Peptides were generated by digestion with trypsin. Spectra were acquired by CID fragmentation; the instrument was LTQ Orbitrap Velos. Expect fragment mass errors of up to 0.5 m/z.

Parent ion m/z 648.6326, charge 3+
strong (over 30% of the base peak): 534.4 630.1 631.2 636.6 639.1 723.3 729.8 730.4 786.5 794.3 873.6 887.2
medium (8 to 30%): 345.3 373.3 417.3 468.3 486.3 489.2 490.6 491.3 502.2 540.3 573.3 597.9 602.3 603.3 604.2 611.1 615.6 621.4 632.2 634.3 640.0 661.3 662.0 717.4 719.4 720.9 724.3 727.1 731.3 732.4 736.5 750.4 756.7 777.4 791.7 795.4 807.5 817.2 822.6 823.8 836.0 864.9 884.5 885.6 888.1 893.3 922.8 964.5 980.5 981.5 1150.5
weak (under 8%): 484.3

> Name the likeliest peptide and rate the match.
GTDVLYTDVWASM[Oxidation]GQER, probability 99%

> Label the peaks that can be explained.
b4 at 373.3, b5 at 486.3, y4 at 489.2, y9(2+) at 540.3, y10(2+) at 597.9, b11-H2O(2+) at 602.3, b6-H2O at 631.2, b6-H2O M+1 at 632.2, y6 at 723.3, y6 M+1 at 724.3, y12(2+) at 729.8, b7 at 750.4, y13(2+) at 786.5, y7 at 794.3, y7 M+1 at 795.4, y14(2+) at 836.0, b9 at 964.5, y8 at 980.5, y8 M+1 at 981.5, b10 at 1150.5

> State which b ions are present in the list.
b4, b5, b7, b9 and b10.

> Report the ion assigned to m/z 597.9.
For m/z 597.9, the assignment is y10(2+): the last 10 residues (DVWASMGQER), charge 2+.

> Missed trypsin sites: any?
No site was missed.